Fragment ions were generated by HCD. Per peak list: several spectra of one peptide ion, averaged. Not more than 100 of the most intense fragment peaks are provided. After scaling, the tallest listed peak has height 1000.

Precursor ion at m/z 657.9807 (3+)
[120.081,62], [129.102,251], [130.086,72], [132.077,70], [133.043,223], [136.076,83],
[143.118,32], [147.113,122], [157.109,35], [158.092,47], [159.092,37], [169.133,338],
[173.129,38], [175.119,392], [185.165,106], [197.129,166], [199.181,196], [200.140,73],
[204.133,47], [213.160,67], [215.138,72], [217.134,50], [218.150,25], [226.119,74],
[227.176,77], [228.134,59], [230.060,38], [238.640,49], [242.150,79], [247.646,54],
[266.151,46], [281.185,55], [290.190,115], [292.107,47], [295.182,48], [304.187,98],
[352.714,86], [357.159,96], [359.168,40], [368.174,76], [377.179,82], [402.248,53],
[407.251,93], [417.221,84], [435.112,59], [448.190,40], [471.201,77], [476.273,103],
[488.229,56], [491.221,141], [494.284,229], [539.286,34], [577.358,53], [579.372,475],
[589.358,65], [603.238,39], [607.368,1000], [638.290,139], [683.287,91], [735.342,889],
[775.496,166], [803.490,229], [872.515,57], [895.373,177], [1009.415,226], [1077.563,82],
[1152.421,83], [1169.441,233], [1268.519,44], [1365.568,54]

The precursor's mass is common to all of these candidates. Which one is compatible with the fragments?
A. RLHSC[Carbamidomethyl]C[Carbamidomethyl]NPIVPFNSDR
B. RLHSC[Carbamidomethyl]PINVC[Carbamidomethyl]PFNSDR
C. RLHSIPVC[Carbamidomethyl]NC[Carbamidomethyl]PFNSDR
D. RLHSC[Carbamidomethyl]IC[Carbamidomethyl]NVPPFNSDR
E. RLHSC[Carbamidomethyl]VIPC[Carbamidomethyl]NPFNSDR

C, namely RLHSIPVC[Carbamidomethyl]NC[Carbamidomethyl]PFNSDR.

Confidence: very high
Ion assignments:
ion	m/z
y1	175.12
y3	377.18
y4	491.22
y5	638.29
y6	735.34
y6 2+	368.17
y7	895.37
y7 2+	448.19
y8	1009.42
y9	1169.44
y10	1268.52
y11	1365.57
y11 2+	683.29
b3	407.25
b4	494.28
b4 2+	247.65
b5	607.37
b5 2+	304.19
b6 2+	352.71
b7	803.49
b7 2+	402.25
b9	1077.56
b9 2+	539.29
y1-H2O	157.11
y1-NH3	158.09
y3-H2O	359.17
y9-NH3	1152.42
b4-H2O	476.27
b4-H2O 2+	238.64
b5-H2O	589.36
b5-H2O 2+	295.18
a5	579.37
a7	775.50
internal-PV-CO	169.13
internal-PV	197.13
internal-PVC[Carbamidomethyl]	357.16
internal-C[Carbamidomethyl]NC[Carbamidomethyl]	435.11
internal-PVC[Carbamidomethyl]N	471.20
imm(F)	120.08
imm(C(cam))	133.04